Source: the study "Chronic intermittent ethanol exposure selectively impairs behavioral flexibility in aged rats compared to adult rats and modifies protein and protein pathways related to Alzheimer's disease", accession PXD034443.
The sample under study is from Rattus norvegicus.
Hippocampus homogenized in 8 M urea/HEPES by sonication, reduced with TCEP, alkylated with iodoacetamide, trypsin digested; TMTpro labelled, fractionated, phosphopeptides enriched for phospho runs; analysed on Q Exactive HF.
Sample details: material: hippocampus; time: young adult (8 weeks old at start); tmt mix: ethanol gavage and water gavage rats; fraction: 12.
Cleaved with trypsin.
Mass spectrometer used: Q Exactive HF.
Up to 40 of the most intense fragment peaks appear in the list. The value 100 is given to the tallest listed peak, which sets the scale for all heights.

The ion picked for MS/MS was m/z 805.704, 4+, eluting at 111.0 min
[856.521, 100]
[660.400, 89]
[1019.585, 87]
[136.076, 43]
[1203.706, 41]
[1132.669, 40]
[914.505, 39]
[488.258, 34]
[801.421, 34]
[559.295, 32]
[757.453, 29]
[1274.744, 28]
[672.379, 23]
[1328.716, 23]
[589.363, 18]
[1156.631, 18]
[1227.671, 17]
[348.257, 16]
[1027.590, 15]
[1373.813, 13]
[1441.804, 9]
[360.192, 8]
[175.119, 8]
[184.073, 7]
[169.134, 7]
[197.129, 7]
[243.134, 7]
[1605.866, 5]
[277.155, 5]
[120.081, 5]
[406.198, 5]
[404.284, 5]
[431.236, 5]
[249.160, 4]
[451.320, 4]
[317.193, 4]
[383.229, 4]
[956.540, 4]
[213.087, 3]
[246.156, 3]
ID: [TMTpro]-VGAGAPVYLAAVLEYLTAEILELAGNAAR - firm, 99%
Theoretical neutral mass: 3218.7876 Da; Explained intensity: 94%; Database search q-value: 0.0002
Assigned peaks:
| m/z | ion |
|---|---|
| 136.08 | imm(Y) |
| 169.13 | int. PV-CO |
| 175.12 | y1 |
| 197.13 | int. PV |
| 243.13 | int. LE |
| 246.16 | y2 |
| 249.16 | int. YL-CO |
| 277.16 | int. YL |
| 317.19 | y3 |
| 360.19 | int. PVY |
| 404.28 | b1 |
| 406.20 | int. LEY |
| 431.24 | y4 |
| 488.26 | y5 |
| 559.30 | y6 |
| 589.36 | b4 |
| 660.40 | b5 |
| 672.38 | y7 |
| 757.45 | b6 |
| 801.42 | y8 |
| 856.52 | b7 |
| 914.51 | y9 |
| 1019.59 | b8 |
| 1027.59 | y10 |
| 1132.67 | b9 |
| 1156.63 | y11 |
| 1203.71 | b10 |
| 1227.67 | y12 |
| 1274.74 | b11 |
| 1328.72 | y13 |
| 1373.81 | b12 |
| 1441.80 | y14 |